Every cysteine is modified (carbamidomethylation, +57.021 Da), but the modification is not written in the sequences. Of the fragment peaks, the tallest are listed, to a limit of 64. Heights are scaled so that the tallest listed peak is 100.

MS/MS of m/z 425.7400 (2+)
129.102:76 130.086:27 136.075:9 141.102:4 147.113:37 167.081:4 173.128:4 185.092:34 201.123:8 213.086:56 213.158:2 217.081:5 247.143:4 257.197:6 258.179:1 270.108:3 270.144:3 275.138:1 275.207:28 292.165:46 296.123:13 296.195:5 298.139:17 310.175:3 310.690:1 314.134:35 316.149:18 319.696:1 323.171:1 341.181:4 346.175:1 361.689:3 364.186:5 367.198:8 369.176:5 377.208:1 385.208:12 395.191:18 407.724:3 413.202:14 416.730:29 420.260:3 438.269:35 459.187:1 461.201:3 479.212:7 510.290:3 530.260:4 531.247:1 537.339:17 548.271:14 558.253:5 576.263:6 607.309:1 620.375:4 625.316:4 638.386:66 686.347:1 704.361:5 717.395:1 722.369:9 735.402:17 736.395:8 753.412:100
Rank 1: PDTVYKK 90%
PTMs: none; Theoretical neutral mass: 849.4596 Da; Backbone bonds with an ion: 6 of 6; From protein: Dihydropyrimidinase-related protein 5 (DPYSL5, Q9BPU6); Location: 468-474; Species: Homo sapiens
Ion assignments: 147.11 = y1; 275.21 = y2; 438.27 = y3; 537.34 = y4; 638.39 = y5; 319.70 = y5²⁺; 753.41 = y6; 377.21 = y6²⁺; 213.09 = b2; 314.13 = b3; 413.20 = b4; 576.26 = b5; 704.36 = b6; 129.10 = y1-H2O; 130.09 = y1-NH3; 257.20 = y2-H2O; 258.18 = y2-NH3; 420.26 = y3-H2O; 620.38 = y5-H2O; 310.69 = y5-H2O²⁺; 735.40 = y6-H2O; 296.12 = b3-H2O; 395.19 = b4-H2O; 558.25 = b5-H2O; 686.35 = b6-H2O; 185.09 = a2; 385.21 = a4; 548.27 = a5; 416.73 = precursor-H2O²⁺; 173.13 = int. TV-CO; 201.12 = int. TV; 217.08 = int. DT; 292.17 = int. YK; 298.14 = int. DTV-H2O; 316.15 = int. DTV; 346.18 = int. TVY-H2O; 364.19 = int. TVY; 479.21 = int. DTVY; 136.08 = Y immonium

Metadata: Sample: Homo sapiens. Precursor fragmentation: HCD.